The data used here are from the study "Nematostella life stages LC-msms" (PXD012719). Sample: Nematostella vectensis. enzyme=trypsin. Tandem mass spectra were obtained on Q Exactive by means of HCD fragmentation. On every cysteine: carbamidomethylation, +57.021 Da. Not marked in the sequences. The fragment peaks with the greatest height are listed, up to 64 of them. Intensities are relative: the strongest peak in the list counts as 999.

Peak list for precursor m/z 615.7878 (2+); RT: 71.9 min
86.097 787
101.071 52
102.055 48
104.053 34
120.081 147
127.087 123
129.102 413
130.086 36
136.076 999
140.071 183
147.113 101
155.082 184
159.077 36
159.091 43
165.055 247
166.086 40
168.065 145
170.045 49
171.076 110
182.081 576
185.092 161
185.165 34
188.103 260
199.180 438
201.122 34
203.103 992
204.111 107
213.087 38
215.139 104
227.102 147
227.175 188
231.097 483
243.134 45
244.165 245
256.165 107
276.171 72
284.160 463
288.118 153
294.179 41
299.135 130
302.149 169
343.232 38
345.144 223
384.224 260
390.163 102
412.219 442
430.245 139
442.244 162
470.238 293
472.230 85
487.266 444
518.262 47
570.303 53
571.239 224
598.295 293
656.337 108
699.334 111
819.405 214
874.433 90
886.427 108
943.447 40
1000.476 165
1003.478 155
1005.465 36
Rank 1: TEGPFKPEYY
Estimated confidence: 0.99
Mods: none
Molecular formula: C59H79N11O18
Calculated mass: 1229.5605 Da
Mass error: +0.5 ppm
Matched intensity: 39%
Cleavages seen: 6 of 9
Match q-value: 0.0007
Source protein: Adenosylhomocysteinase (NEMVEDRAFT_v1g234207, A7RME1)
Location: 423-432
Specificity: one end was not made by the enzyme
Order not shown by the fragments: T1-E2, P4-F5, P7-E8
Ions assigned:
imm(E) 102.06
imm(F) 120.08
imm(Y) 136.08
y1 182.08
a2 203.10
b2-H2O 213.09
b2 231.10
b3 288.12
internal GPF 302.15
y2 345.14
internal PEY 390.16
internal GPFK 430.25
y7^2+ 472.23
internal KPEY 518.26
y4 571.24
y5 699.33
b8 886.43
y7 943.45
y8 1000.48